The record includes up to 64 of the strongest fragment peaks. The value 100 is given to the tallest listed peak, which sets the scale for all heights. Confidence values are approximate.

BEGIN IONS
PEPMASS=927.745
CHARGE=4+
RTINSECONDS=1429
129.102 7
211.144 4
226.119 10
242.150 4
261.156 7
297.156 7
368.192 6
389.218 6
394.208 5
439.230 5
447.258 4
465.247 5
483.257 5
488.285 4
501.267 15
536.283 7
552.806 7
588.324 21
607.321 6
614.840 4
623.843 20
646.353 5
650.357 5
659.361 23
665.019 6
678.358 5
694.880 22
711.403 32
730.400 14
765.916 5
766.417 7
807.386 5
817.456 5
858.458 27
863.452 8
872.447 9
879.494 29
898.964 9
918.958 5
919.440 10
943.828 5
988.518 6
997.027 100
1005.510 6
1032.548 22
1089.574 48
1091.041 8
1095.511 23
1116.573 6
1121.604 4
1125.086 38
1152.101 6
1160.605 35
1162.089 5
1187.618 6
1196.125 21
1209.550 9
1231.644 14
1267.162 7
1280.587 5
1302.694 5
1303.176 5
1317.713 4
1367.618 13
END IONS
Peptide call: KAETAPIPAPQAAAAAANAPVAGVRPGAGTSAPEQASVNK
Chance of being right: 0.90
Molecular formula: C159H263N49O53
Calculated mass: 3706.9391 Da
Intensity explained: 83%
Bond coverage: 18 of 39
Source protein: Membrane protein insertase YidC (yidC, B2URJ4)
Observed mass: 3706.951 Da
Residues the ladder does not order: K1-A5, P6-I7, P8-A9, P10-Q11, P20-V21, G23-A32, P33-E34, Q35-A36, S37-V38, N39-K40
Assignments: y(2) = 261.156, y(4) = 447.258, y(6) = 646.353, y(8) = 872.447, y(18)²⁺ = 863.452, y(19)²⁺ = 898.964, y(21)²⁺ = 997.027, y(21)³⁺ = 665.019, y(22)²⁺ = 1032.548, y(23)²⁺ = 1089.574, y(24)²⁺ = 1125.086, y(25)²⁺ = 1160.605, y(26)²⁺ = 1196.125, y(27)²⁺ = 1231.644, y(28)²⁺ = 1267.162, y(31)³⁺ = 943.828, b(5) = 501.267, b(7) = 711.403, b(9) = 879.494, b(11)²⁺ = 552.806, b(12)²⁺ = 588.324, b(13)²⁺ = 623.843, b(14) = 1317.713, b(14)²⁺ = 659.361, b(15)²⁺ = 694.880, b(16)²⁺ = 730.400, b(17)²⁺ = 765.916, b(19)²⁺ = 858.458, y(1)-H2O = 129.102, y(21)-NH3²⁺ = 988.518, y(24)-NH3²⁺ = 1116.573, y(25)-NH3²⁺ = 1152.101, y(26)-NH3²⁺ = 1187.618, b(5)-H2O = 483.257, b(13)-H2O²⁺ = 614.840, b(14)-H2O²⁺ = 650.357, internal PI = 211.144, internal PQ = 226.119, internal APQ = 297.156, internal APQA = 368.192, internal PAPQ = 394.208, internal PQAAA = 439.230, internal PAPQA = 465.247, internal PAPQAA = 536.283, b(17)²⁺ 13C = 766.417

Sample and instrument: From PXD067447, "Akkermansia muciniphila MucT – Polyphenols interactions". The sample derives from Akkermansia muciniphila ATCC BAA-835. Experimental condition: strain: MucT (ATCC BAA-835); material: cells; medium: basal medium; treatment: vehicle control; time: 21 h. The enzyme used for digestion was trypsin. Recorded with HCD fragmentation (instrument: Orbitrap Exploris 480).